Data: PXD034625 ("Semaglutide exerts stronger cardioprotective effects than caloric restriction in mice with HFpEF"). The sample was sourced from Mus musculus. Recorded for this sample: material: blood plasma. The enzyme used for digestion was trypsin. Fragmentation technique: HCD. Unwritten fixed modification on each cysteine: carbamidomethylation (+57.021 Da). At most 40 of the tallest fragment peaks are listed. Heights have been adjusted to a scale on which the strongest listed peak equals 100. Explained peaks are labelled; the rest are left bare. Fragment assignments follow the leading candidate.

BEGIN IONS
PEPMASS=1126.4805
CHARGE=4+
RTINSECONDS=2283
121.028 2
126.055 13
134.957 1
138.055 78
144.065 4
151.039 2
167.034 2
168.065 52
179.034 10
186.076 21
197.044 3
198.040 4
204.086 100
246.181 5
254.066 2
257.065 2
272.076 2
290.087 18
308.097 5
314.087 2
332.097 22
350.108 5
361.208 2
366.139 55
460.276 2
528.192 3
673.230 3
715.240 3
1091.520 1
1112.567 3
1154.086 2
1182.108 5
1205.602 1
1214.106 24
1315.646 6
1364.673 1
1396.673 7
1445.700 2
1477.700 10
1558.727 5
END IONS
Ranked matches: not identified